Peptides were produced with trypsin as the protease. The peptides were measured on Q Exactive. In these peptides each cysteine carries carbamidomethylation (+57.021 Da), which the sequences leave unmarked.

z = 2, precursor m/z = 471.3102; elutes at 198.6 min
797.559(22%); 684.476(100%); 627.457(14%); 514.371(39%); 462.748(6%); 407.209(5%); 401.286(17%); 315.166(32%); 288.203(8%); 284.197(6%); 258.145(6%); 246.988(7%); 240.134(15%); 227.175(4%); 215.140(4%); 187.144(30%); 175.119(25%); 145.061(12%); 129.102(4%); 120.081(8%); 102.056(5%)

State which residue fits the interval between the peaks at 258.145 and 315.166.
The spacing comes out at 57.021. That corresponds to glycine (G), residue mass 57.021.

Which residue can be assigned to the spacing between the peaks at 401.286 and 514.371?
The separation is 113.085, consistent with leucine or isoleucine (L/I) at residue mass 113.084.

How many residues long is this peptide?
8 residues long.

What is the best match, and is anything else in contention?
(carb)-TLGLLLLR (0.90)

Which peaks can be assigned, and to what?
145.061 [b1+]; 175.119 [y1+]; 227.175 [int(LL)]; 240.134 [b2-H2O+]; 258.145 [b2+]; 284.197 [int(LGL)]; 288.203 [y2+]; 315.166 [b3+]; 401.286 [y3+]; 514.371 [y4+]; 627.457 [y5+]; 684.476 [y6+]; 797.559 [y7+]

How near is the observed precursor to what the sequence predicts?
The error is -1.2 ppm, given a calculated m/z of 471.3108.